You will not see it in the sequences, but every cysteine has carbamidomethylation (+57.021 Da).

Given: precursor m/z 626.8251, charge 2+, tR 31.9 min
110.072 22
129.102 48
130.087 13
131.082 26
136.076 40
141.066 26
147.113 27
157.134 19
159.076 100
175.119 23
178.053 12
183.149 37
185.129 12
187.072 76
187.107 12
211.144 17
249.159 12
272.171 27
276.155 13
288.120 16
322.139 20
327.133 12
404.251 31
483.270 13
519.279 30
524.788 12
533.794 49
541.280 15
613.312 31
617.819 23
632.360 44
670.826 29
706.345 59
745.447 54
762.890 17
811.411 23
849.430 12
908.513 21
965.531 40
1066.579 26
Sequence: GETGYLLDKEK, probability 99%
Matched intensity: 62%
Backbone bonds with an ion: 9 of 10
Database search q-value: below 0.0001
Organism: Ectocarpus siliculosus
Precursor neutral mass: 1251.636 Da
Stretches of unproven order: G1-E2
Matched peaks:
mz,ion
159.08,a2
187.07,b2
745.45,y6
533.79,y9 2+
129.10,y1-H2O
632.36,y5
136.08,Y immonium
965.53,y8
404.25,y3
519.28,y4
147.11,y1
1066.58,y9
617.82,precursor-H2O 2+
908.51,y7
322.14,TGY internal
288.12,b3
130.09,y1-NH3
276.16,y2
483.27,y8 2+
524.79,y9-H2O 2+
327.13,b4-H2O

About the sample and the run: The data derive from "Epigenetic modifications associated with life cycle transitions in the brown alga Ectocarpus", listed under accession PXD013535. The sample comes from Ectocarpus siliculosus. Sample conditions: strain: Ec32; material: histones from isolated nuclei; extract: acid-extracted histones, SDS-PAGE gel band, protease digest. The sample was digested using trypsin. MS2 spectra: HCD, acquired on Q Exactive HF-X.